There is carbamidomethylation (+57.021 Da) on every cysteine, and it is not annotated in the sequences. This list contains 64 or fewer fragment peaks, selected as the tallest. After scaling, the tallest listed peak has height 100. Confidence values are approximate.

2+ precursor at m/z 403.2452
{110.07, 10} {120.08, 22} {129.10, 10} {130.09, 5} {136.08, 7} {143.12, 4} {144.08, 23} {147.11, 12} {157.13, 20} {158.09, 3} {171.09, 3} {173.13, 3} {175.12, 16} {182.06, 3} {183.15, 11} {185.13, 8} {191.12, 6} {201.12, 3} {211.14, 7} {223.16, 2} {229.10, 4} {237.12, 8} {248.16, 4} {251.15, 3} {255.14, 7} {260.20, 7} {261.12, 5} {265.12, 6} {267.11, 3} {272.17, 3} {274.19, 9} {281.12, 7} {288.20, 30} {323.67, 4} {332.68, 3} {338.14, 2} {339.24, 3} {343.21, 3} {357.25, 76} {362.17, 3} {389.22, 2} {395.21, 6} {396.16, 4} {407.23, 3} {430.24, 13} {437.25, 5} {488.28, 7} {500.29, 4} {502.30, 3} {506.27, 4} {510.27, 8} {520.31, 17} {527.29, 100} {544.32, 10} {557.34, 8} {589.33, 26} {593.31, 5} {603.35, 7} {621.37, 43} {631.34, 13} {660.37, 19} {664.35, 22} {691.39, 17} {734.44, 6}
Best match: ALTYPIK 99%
Mods: none
Elemental formula: C39H64N8O10
Share of listed intensity explained: 32%
Bond coverage: 6 of 6
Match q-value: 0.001
Protein match: Uncharacterized protein (PPAR00522_LOCUS17685, A0A7S0VJG3)
Position in protein: 483-489
Measured neutral mass: 804.476 Da
Matched peaks: 129.10 y1-H2O, 130.09 y1-NH3, 136.08 Imm-Y, 147.11 y1, 157.13 a2, 185.13 b2, 260.20 y2, 339.24 y3-H2O, 357.25 y3, 362.17 internal TYP, 502.30 y4-H2O, 520.31 y4, 603.35 y5-H2O, 621.37 y5, 734.44 y6

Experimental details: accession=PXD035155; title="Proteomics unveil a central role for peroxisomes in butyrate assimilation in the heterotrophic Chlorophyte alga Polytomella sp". Sample origin: Polytomella sp. SAG 198.80. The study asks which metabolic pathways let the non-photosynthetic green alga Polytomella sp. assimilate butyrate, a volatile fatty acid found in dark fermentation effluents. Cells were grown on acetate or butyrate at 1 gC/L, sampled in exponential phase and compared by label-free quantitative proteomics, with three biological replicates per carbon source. Proteolysis was carried out with trypsin. Spectra were acquired on Q Exactive HF.